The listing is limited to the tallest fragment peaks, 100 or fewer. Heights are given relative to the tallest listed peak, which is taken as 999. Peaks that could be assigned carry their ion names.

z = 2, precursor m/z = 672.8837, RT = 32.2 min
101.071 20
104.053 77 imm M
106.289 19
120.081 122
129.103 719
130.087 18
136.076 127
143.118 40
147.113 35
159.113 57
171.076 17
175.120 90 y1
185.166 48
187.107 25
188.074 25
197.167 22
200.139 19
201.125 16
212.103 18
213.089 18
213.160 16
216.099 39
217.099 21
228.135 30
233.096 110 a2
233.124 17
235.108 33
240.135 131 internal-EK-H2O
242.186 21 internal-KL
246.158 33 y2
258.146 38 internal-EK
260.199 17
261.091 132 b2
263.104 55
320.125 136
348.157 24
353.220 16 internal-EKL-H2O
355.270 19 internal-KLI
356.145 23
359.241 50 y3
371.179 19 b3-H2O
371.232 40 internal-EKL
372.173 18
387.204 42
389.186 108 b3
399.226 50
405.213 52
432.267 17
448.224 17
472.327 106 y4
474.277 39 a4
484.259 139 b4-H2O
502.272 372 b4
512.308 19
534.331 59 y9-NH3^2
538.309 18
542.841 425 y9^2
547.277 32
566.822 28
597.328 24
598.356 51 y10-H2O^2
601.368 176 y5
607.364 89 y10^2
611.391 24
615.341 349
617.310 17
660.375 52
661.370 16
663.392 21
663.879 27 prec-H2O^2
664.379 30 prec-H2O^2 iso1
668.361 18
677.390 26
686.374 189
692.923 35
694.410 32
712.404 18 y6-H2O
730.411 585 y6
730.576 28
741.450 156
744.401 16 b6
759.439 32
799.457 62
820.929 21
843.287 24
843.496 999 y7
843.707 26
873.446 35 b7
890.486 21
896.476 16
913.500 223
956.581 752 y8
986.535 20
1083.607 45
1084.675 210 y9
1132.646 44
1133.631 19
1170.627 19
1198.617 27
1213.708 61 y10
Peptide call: MEKLIEEIIAR
Match confidence: very high
Calculated mass: 1343.7483 Da; Error: +3.4 ppm; Intensity explained: 58%; Bonds covered: 10 of 10; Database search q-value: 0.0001; Neutral mass: 1343.753 Da; Stretches of unproven order: none

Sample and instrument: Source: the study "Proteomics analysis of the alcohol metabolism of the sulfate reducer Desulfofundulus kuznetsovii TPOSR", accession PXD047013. The sample under study is from Desulfofundulus sp. TPOSR. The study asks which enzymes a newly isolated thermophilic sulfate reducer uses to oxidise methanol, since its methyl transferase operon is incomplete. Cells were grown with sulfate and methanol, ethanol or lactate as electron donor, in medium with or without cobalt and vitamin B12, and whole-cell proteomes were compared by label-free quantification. The sample: strain: TPOSR (DSM 110707); genome: GCF_011393055.1; material: cells; treatment: lactate (20 mM) as electron donor; time: mid-exponential phase. Protein digestion was performed with trypsin. Precursors were fragmented using HCD; instrument: Orbitrap Exploris 480.